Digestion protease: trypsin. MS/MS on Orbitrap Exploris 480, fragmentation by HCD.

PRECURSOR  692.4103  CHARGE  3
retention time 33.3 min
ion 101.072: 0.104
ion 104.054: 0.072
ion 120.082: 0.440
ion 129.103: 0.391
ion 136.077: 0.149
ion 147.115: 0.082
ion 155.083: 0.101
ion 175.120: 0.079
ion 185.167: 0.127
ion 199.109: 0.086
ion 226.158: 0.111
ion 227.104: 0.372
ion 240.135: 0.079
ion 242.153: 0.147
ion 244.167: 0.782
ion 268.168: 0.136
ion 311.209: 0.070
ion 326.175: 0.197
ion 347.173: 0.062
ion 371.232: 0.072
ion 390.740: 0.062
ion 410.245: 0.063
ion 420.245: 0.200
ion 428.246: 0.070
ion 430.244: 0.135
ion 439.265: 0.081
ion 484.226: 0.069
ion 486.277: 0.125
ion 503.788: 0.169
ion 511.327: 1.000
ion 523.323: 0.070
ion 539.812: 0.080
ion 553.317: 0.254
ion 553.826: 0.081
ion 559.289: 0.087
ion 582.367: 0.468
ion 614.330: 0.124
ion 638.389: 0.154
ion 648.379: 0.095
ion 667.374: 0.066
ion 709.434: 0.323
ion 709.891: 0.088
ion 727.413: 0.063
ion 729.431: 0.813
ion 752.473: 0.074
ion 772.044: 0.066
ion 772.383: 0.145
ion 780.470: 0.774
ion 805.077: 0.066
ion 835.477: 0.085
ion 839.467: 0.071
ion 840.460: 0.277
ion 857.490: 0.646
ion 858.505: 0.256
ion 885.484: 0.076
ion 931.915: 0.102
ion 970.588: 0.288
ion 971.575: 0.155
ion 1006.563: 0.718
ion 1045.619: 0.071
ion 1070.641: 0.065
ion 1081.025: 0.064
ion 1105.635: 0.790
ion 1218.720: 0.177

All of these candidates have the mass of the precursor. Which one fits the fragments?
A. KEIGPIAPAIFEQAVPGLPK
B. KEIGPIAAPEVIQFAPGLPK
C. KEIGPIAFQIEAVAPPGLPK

Option B, KEIGPIAAPEVIQFAPGLPK.

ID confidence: probable, 90%
Ions assigned: 511.327 [y5]; 729.431 [y7]; 1105.635 [b11]; 244.167 [y2]; 780.470 [b8]; 1006.563 [b10]; 857.490 [y8]; 582.367 [y6]; 120.082 [imm. F]; 129.103 [y1-H2O]; 227.104 [PE internal]; 709.434 [b7]; 970.588 [y9]; 840.460 [y8-NH3]; 553.317 [b11(2+)]; 326.175 [PEV internal]; 1218.720 [b12]; 503.788 [b10(2+)]; 638.389 [b6]; 242.153 [IQ internal]; 268.168 [IGP internal]; 226.158 [y2-H2O]; 101.072 [imm. Q]; 155.083 [GP internal]; 648.379 [y12(2+)]; 199.109 [PE-CO internal]; 147.115 [y1]; 439.265 [b9(2+)]; 240.135 [b2-H2O]; 752.473 [a8]; 371.232 [b3]; 410.245 [b4-H2O]; 347.173 [QFA internal]; 390.740 [b8(2+)]